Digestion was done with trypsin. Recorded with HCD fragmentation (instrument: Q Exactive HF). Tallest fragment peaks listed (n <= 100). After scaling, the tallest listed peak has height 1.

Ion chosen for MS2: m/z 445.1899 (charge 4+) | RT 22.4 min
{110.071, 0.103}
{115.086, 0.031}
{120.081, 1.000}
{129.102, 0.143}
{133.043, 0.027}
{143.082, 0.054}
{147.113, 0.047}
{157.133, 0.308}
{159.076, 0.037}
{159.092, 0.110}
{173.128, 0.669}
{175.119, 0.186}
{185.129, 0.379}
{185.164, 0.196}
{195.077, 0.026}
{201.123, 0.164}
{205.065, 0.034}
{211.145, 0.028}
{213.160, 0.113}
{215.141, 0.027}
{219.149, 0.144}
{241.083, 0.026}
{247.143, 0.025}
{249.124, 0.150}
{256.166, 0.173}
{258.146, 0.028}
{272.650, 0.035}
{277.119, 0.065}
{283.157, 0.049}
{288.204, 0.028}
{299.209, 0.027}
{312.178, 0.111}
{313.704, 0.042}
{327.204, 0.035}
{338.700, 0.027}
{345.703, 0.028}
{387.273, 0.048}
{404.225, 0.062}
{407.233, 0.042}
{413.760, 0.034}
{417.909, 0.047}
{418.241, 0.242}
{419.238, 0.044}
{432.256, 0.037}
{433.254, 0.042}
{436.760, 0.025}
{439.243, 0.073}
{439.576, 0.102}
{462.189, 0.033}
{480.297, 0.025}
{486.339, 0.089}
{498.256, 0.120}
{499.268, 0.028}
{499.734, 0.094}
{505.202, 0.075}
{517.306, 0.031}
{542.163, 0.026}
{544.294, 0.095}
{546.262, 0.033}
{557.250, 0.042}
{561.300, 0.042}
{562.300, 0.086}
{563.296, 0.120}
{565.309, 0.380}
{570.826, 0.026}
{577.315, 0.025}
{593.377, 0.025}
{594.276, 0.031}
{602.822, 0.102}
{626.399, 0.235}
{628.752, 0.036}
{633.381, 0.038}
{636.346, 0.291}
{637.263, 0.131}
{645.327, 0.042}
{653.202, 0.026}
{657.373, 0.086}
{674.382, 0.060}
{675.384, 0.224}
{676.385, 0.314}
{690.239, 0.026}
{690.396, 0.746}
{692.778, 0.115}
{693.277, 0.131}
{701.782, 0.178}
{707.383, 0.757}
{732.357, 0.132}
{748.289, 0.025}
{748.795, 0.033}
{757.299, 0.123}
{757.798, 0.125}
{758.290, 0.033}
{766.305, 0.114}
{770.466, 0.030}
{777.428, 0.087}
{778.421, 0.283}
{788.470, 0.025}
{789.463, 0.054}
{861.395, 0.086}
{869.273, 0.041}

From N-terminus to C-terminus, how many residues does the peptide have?
13 residues long.

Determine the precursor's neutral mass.
Using (m/z − 1.00728) × 4, the mass is 1776.730 Da.

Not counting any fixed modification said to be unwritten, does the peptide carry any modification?
Yes, the peptide carries carbamidomethylation on C5.

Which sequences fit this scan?
VFEEC[Carbamidomethyl]DHESFWHR
Certainty: near certain, 99%

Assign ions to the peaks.
110.071 = imm H, 120.081 = imm F, 133.043 = imm C(cam), 159.092 = imm W, 175.119 = y1, 219.149 = a2, 247.143 = b2, 312.178 = y2, 498.256 = y3, 499.734 = y7(2+), 542.163 = internal-EC[Carbamidomethyl]DH, 557.250 = y8(2+), 628.752 = y9-NH3(2+), 637.263 = y9(2+), 645.327 = y4, 692.778 = y10-H2O(2+), 693.277 = y10-NH3(2+), 701.782 = y10(2+), 732.357 = y5, 757.299 = y11-H2O(2+), 757.798 = y11-NH3(2+), 766.305 = y11(2+), 861.395 = y6

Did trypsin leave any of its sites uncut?
The peptide contains none.

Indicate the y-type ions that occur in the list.
y1, y2, y3, y4, y5, y6, y7, y8, y9, y10 and y11.

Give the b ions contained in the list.
b2.